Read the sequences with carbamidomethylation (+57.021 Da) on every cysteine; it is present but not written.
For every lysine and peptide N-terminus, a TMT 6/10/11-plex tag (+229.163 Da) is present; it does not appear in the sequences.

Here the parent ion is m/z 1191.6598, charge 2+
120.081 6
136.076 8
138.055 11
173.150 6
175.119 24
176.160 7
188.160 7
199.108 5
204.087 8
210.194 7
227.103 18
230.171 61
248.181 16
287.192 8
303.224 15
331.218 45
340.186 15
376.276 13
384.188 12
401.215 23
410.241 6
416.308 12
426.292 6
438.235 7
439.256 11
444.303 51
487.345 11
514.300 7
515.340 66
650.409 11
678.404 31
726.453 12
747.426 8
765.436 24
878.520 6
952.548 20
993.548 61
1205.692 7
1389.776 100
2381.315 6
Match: SLAYSLDPTGPVPEIVIPER
Reliability: fairly confident
Formula: C106[13C]4H177N24[15N]O33
Explained intensity: 22%
Bonds covered: 6 of 19
Observed mass: 2381.305 Da
Order not fixed by the main ion series: S1-T9, G10-V12, P13-E14, I15-V16, P18-E19
Assigned peaks:
| m/z | ion |
|---|---|
| 136.08 | imm. Y |
| 175.12 | y1 |
| 230.17 | whole tag |
| 384.19 | y3-NH3 |
| 401.22 | y3 |
| 514.30 | y4 |
| 726.45 | y6 |
| 952.55 | y8 |
| 1205.69 | y11 |

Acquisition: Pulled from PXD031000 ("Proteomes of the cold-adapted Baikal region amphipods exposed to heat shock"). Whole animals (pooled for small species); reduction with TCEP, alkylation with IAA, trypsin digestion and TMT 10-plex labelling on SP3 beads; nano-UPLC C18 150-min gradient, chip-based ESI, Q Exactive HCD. Sample details: organism: Eulimnogammarus verrucosus; material: whole body; mixed conditions: heat shock (24.6 °C, 24 h), control 6 °C before and after exposition, pooled reference. Protease used: trypsin. Measurements were performed with Q Exactive as the instrument. The peak lists were processed by MaxQuant, which moves fragments of known charge to their 1+ m/z.